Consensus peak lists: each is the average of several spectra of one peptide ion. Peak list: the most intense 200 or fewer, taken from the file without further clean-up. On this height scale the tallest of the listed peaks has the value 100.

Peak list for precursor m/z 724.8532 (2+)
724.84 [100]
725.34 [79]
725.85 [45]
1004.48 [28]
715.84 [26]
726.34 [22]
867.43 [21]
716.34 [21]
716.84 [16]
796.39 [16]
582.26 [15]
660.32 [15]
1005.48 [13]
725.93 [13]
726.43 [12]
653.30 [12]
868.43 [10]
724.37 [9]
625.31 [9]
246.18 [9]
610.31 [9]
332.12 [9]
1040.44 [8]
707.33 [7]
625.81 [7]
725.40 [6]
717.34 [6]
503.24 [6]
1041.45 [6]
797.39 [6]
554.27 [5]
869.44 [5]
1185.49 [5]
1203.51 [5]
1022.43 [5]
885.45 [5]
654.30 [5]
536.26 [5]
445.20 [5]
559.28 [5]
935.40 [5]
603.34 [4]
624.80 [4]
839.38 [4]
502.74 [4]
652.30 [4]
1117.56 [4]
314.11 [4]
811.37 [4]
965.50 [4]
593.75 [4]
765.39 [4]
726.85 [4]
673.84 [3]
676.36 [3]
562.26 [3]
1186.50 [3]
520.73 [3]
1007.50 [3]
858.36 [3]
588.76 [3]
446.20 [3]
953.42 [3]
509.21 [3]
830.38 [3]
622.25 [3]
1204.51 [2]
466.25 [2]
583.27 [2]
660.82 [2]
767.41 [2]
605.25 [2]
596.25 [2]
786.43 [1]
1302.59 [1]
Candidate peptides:
1) EAMLHAWNSYVK (confidence 99%)
Mods: none | Calculated mass: 1447.6918 Da | Explained intensity: 83%
Fragment ions: [(246.18, "y2"), (314.11, "b3-H2O"), (332.12, "b3"), (445.20, "b4"), (446.20, "b4 isotope"), (502.74, "y8++"), (509.21, "HAWN internal"), (520.73, "b9++"), (554.27, "a5"), (559.28, "y9++"), (582.26, "b5"), (583.27, "b5 isotope"), (593.75, "b10-NH3++"), (610.31, "y5"), (624.80, "y10++"), (625.31, "a6"), (653.30, "b6"), (654.30, "b6 isotope"), (660.32, "y11++"), (660.82, "y11++ isotope"), (715.84, "precursor-H2O++"), (716.34, "precursor-H2O++ isotope"), (716.84, "precursor-H2O++ 2nd isotope"), (717.34, "precursor-H2O++ 3rd isotope"), (724.84, "precursor++"), (725.34, "precursor++ isotope"), (725.85, "precursor++ 2nd isotope"), (726.34, "precursor++ 3rd isotope"), (796.39, "y6"), (797.39, "y6 isotope"), (811.37, "a7"), (839.38, "b7"), (867.43, "y7"), (868.43, "y7 isotope"), (869.44, "y7 2nd isotope"), (935.40, "b8-H2O"), (953.42, "b8"), (1004.48, "y8"), (1005.48, "y8 isotope"), (1022.43, "b9-H2O"), (1040.44, "b9"), (1041.45, "b9 isotope"), (1117.56, "y9"), (1185.49, "b10-H2O"), (1186.50, "b10-H2O isotope"), (1203.51, "b10"), (1204.51, "b10 isotope"), (1302.59, "b11")]

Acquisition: The sample was sourced from Zea mays. Fragmentation was carried out by CID.